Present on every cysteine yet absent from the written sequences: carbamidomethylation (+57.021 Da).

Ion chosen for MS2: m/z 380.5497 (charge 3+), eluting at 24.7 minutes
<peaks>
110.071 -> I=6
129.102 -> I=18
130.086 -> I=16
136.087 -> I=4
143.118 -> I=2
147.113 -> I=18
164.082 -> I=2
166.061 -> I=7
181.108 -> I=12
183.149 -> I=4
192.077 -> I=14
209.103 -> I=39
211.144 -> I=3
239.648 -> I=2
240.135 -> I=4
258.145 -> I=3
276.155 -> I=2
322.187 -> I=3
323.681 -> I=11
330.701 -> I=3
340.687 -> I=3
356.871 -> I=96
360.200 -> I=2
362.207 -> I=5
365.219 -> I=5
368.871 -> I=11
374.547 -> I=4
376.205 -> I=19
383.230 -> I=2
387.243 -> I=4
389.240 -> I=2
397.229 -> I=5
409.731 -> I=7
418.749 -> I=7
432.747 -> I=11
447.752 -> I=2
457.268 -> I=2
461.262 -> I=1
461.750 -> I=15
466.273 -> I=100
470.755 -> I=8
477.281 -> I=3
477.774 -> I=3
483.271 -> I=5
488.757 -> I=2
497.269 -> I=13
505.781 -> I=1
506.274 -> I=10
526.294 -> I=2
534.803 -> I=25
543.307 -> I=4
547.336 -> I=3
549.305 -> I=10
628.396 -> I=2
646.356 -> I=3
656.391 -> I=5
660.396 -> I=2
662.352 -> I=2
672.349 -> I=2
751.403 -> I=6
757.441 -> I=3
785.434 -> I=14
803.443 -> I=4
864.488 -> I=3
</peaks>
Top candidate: AHLRLCLEK
Probability: 99%
Theoretical neutral mass: 1138.6281 Da
Error: -0.7 ppm
Intensity explained: 69%
Precursor neutral mass: 1138.627 Da
Fragment annotation:
<peaks>
110.071 -> I=6 imm(H)
129.102 -> I=18 y1-H2O
130.086 -> I=16 y1-NH3
136.087 -> I=4 ?
143.118 -> I=2 ?
147.113 -> I=18 y1
164.082 -> I=2 ?
166.061 -> I=7 ?
181.108 -> I=12 a2
183.149 -> I=4 ?
192.077 -> I=14 ?
209.103 -> I=39 b2
211.144 -> I=3 ?
239.648 -> I=2 b4++
240.135 -> I=4 ?
258.145 -> I=3 y2-H2O
276.155 -> I=2 y2
322.187 -> I=3 b3
323.681 -> I=11 ?
330.701 -> I=3 ?
340.687 -> I=3 ?
356.871 -> I=96 y8+++
360.200 -> I=2 ?
362.207 -> I=5 ?
365.219 -> I=5 ?
368.871 -> I=11 ?
374.547 -> I=4 precursor-H2O+++
376.205 -> I=19 b6++
383.230 -> I=2 ?
387.243 -> I=4 ?
389.240 -> I=2 y3
397.229 -> I=5 ?
409.731 -> I=7 y6++
418.749 -> I=7 ?
432.747 -> I=11 b7++
447.752 -> I=2 ?
457.268 -> I=2 y7-H2O++
461.262 -> I=1 b4-NH3
461.750 -> I=15 ?
466.273 -> I=100 y7++
470.755 -> I=8 ?
477.281 -> I=3 ?
477.774 -> I=3 ?
483.271 -> I=5 ?
488.757 -> I=2 b8-NH3++
497.269 -> I=13 b8++
505.781 -> I=1 ?
506.274 -> I=10 ?
526.294 -> I=2 y8-NH3++
534.803 -> I=25 y8++
543.307 -> I=4 int. LRLC
547.336 -> I=3 ?
549.305 -> I=10 ?
628.396 -> I=2 ?
646.356 -> I=3 ?
656.391 -> I=5 ?
660.396 -> I=2 ?
662.352 -> I=2 y5
672.349 -> I=2 ?
751.403 -> I=6 b6
757.441 -> I=3 ?
785.434 -> I=14 ?
803.443 -> I=4 ?
864.488 -> I=3 b7
</peaks>

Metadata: Sample details: run type: standard. Fragmentation type: HCD. No biological sample was used; the peptides were synthesised.